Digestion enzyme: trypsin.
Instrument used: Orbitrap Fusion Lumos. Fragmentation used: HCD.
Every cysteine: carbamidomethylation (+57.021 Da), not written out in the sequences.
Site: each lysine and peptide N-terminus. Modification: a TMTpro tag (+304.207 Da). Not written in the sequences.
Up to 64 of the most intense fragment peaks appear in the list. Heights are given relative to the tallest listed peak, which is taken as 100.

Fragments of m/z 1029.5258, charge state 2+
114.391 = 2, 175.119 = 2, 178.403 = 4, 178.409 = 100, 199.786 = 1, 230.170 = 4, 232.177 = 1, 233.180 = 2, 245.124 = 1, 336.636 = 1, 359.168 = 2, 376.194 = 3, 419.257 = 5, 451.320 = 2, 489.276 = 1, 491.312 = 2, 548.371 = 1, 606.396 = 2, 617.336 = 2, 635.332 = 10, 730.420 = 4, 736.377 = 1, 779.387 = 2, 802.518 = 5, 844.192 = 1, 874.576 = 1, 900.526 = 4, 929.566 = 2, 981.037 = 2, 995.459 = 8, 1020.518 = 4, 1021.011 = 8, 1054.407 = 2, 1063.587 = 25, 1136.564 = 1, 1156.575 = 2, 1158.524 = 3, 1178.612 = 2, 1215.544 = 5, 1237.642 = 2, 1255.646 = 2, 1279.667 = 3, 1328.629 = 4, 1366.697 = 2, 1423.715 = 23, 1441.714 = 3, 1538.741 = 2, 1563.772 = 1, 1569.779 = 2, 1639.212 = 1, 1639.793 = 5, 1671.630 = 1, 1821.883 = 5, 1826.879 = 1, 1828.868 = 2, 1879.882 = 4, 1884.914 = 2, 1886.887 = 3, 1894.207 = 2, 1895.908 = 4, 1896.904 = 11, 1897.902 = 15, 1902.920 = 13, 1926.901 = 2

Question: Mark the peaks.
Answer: 175.119 y1 +R, 376.194 y3 +NS, 489.276 y4 +I, 617.336 y5 +Q, 730.420 y6 +L, 900.526 y8 +GI, 1063.587 y9 +Y, 1178.612 y10 +D, 1279.667 y11 +T, 1366.697 y12 +S, 1423.715 y13 +G, 1538.741 y14 +D, 1639.793 y15 +T, 419.257 b1 +N, 635.332 b3 +TD, 779.387 b5 +GS, 995.459 b7 +TD, 1158.524 b8 +Y, 1215.544 b9 +G, 1328.629 b10 +I, 1441.714 b11 +L, 1569.779 b12 +Q, 245.124 y2-NH3, 359.168 y3-NH3, 1020.518 prec-H2O²⁺, 1021.011 prec-NH3²⁺

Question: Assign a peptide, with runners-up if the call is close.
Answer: NTDGSTDYGILQINSR [99%]

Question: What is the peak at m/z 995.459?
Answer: m/z: 995.459 | Ion: b7 | Description: the first 7 residues (NTDGSTD), charge 1+

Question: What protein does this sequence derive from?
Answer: Lysozyme C (LYZ, P00698, Gallus gallus), residues 64 to 79.

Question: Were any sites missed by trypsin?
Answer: None were missed.